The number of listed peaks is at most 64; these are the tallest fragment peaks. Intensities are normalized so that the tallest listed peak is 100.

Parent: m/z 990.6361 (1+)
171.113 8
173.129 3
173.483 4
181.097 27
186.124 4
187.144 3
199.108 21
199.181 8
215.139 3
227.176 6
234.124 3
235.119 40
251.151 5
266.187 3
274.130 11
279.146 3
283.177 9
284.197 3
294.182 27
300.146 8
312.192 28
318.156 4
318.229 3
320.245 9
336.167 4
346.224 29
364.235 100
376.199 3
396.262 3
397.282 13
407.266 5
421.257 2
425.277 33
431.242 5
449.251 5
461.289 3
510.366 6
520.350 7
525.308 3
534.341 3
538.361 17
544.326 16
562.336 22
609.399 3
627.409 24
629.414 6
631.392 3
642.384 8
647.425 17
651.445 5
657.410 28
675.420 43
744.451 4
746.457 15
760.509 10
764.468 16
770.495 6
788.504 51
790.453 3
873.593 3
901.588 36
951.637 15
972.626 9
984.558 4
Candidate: LLHPTIILA
Chance of being right: 99%
Competing matches: nothing close
PTMs: none | Formula: C48H83N11O11 | Theoretical neutral mass: 989.6274 Da | Precursor mass error: +1.5 ppm | Bond coverage: 7 of 8 | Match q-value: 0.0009 | Order taken from the database: none
Fragment annotation:
171.113 8 internal-PT-CO
173.129 3 n/a
173.483 4 n/a
181.097 27 internal-PT-H2O
186.124 4 n/a
187.144 3 internal-TI-CO
199.108 21 internal-PT
199.181 8 a2
215.139 3 internal-TI
227.176 6 b2
234.124 3 n/a
235.119 40 internal-HP
251.151 5 internal-LH
266.187 3 n/a
274.130 11 n/a
279.146 3 n/a
283.177 9 n/a
284.197 3 n/a
294.182 27 internal-PTI-H2O
300.146 8 n/a
312.192 28 internal-PTI
318.156 4 internal-HPT-H2O
318.229 3 n/a
320.245 9 n/a
336.167 4 internal-HPT
346.224 29 n/a
364.235 100 b3
376.199 3 n/a
396.262 3 n/a
397.282 13 n/a
407.266 5 n/a
421.257 2 n/a
425.277 33 internal-PTII
431.242 5 n/a
449.251 5 internal-LHPT
461.289 3 b4
510.366 6 n/a
520.350 7 n/a
525.308 3 n/a
534.341 3 a5
538.361 17 internal-PTIIL
544.326 16 b5-H2O
562.336 22 b5
609.399 3 y6-H2O
627.409 24 y6
629.414 6 n/a
631.392 3 n/a
642.384 8 n/a
647.425 17 a6
651.445 5 n/a
657.410 28 b6-H2O
675.420 43 b6
744.451 4 n/a
746.457 15 y7-H2O
760.509 10 a7
764.468 16 y7
770.495 6 b7-H2O
788.504 51 b7
790.453 3 n/a
873.593 3 a8
901.588 36 b8
951.637 15 n/a
972.626 9 prec-H2O
984.558 4 n/a

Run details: The sample was obtained from Homo sapiens. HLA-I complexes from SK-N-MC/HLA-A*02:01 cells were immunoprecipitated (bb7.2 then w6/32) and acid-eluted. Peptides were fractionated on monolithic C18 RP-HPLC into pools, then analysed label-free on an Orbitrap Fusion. Sample conditions: run type: fraction series; strain: SK-N-MC expressing HLA-A*02:01; material: cells; health: Ewing sarcoma; treatment: untreated; extract: HLA class I peptides (bb7.2 immunoprecipitation); fraction: 8. There was no protease digestion in this experiment. The mass spectrometer was Orbitrap Fusion.